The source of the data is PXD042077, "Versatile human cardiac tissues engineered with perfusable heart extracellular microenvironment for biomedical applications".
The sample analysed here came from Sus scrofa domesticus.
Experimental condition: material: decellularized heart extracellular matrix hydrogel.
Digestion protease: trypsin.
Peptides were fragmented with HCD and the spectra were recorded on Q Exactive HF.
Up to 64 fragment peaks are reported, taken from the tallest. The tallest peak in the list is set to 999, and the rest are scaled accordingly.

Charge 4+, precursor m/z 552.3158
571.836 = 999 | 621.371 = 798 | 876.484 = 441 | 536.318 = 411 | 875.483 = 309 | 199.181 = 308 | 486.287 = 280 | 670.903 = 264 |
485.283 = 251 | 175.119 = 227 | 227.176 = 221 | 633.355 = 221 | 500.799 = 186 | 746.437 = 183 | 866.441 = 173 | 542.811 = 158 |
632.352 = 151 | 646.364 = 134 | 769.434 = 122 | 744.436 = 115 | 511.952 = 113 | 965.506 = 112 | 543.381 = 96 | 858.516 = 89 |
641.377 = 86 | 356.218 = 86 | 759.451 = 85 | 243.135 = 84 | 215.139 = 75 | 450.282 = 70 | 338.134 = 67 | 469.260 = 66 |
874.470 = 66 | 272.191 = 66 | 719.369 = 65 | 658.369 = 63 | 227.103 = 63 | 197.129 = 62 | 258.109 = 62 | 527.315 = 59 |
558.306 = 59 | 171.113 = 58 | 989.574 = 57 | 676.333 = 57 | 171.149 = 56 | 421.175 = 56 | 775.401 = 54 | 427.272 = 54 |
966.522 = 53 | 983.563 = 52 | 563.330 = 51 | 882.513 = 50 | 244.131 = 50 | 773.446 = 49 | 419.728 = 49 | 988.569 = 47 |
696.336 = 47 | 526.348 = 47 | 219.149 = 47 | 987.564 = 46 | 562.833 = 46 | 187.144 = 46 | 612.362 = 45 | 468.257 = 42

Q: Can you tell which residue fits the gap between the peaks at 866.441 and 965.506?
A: The gap amounts to 99.065; the matching residue is valine (V) at residue mass 99.068.

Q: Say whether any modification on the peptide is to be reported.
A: Yes. Mods: carbamidomethylation on the N-terminus.

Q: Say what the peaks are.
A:
175.119,y1+ +R
272.191,y4++ +VIR
500.799,y8++
536.318,y9++ +A
571.836,y10++ +A
621.371,y11++ +V
670.903,y12++ +V
744.436,y13++ +F
171.113,b1+ +[+57.0215]-L
427.272,b3+ +KQ
719.369,b5+ +EY
866.441,b6+ +F
965.506,b7+ +V
526.348,y4-NH3+
641.377,y5-NH3+
769.434,y6-NH3+
882.513,y7-NH3+
983.563,y8-NH3+
527.315,y9-H2O++
562.833,y10-H2O++
612.362,y11-H2O++
187.144,internal-TL-CO
197.129,internal-TL-H2O
215.139,internal-TL
244.131,internal-AAT
258.109,internal-QE
421.175,internal-QEY
563.330,y10-H2O++ isotope

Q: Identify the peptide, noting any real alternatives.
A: [+57.0215]-LKQEYFVVAATLQDVIRR
Probability correct: 85%

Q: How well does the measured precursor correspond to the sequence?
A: Theory gives m/z 552.3140; the error is then +3.2 ppm.

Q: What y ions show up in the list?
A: y1, y4, y8, y9, y10, y11, y12 and y13.

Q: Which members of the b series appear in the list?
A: b1, b3, b5, b6 and b7.